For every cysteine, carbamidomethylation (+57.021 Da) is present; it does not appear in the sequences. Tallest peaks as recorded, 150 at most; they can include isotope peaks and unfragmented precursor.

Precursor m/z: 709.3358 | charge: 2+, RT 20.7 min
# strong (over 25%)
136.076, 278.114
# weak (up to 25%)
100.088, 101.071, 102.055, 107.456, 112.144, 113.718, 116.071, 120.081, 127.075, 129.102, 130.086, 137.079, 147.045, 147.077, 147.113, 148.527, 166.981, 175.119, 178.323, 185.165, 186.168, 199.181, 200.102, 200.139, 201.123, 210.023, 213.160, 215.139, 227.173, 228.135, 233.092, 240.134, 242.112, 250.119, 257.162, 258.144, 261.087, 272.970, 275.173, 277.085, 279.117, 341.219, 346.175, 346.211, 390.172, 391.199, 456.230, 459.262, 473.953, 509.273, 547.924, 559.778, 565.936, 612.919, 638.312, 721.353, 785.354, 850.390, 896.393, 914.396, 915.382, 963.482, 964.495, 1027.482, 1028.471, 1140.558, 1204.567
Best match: YNILEM[+15.9949]EYAQK
Match probability: 0.99
Formula: C63H96N14O21S
Calculated mass: 1416.6595 Da
Intensity explained: 73%
Neutral mass: 1416.657 Da
Order taken from the database: Y1-N2
Interpreted peaks: y1+ = 147.113; y2+ = 275.173; y3+ = 346.211; y4+ = 509.273; y5+ = 638.312; y6+ = 785.354; y7+ = 914.396; y8+ = 1027.482; y9+ = 1140.558; b2+ = 278.114; b3+ = 391.199; y1-H2O+ = 129.102; y1-NH3+ = 130.086; y2-H2O+ = 257.162; y2-NH3+ = 258.144; y6-CH4SO+ = 721.353; y7-H2O+ = 896.393; y8-CH4SO+ = 963.482; b2-NH3+ = 261.087; a2+ = 250.119; internal-AQ = 200.102; internal-NI-CO = 200.139; internal-NI = 228.135; internal-EM[+15.9949] = 277.085; internal-NIL = 341.219; internal-LEM[+15.9949] = 390.172; imm(Q) = 101.071; imm(E) = 102.055; imm(Y) = 136.076; imm(Y) 13C = 137.079; b2+ 13C = 279.117

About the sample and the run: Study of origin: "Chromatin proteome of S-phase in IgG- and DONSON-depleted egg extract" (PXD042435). The sample is from Xenopus laevis. Sample conditions: material: egg extract replicating chromatin; fraction: band 05. Cleavage enzyme: trypsin. The peptides were measured on Orbitrap Fusion Lumos.